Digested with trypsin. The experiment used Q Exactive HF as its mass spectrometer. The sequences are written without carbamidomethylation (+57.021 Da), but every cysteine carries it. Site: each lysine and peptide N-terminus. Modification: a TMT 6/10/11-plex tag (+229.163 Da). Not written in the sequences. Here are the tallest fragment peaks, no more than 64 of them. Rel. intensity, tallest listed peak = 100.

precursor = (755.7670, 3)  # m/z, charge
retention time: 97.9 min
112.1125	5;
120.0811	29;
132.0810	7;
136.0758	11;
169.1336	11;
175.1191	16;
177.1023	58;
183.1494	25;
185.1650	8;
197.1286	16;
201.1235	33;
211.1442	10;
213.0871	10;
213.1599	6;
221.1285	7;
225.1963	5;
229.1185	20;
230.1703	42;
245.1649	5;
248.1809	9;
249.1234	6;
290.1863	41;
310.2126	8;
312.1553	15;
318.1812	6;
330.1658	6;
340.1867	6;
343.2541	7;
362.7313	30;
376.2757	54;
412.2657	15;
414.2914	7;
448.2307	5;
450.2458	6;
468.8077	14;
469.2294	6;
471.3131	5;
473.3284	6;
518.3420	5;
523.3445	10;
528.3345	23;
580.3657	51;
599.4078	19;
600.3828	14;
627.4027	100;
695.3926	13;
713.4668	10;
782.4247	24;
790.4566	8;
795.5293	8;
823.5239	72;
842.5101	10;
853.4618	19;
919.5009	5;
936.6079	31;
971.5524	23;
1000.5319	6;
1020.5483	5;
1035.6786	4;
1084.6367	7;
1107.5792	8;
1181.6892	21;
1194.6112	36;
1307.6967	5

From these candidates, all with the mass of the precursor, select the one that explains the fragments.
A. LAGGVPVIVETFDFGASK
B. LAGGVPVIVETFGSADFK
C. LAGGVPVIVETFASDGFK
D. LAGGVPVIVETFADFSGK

The peptide is LAGGVPVIVETFASDGFK (C). The counts of b and y ions that match are 11 for A, 12 for B, 15 for C and 12 for D.

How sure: very strong
Annotation:
- y1, 376.2757
- y2, 523.3445
- y3, 580.3657
- y4, 695.3926
- y5, 782.4247
- y6, 853.4618
- y7, 1000.5319
- b1, 343.2541
- b2, 414.2914
- b3, 471.3131
- b4, 528.3345
- b5, 627.4027
- b7, 823.5239
- b8, 936.6079
- b9, 1035.6786
- a5, 599.4078
- a7, 795.5293
- internal VP-CO, 169.1336
- internal VI-CO, 185.1650
- internal VP, 197.1286
- internal VE-CO, 201.1235
- internal VI, 213.1599
- internal TF-CO, 221.1285
- internal VE, 229.1185
- internal TF, 249.1234
- internal PVI, 310.2126
- internal VET-H2O, 312.1553
- internal VET, 330.1658
- imm F, 120.0811
- tag ion, 230.1703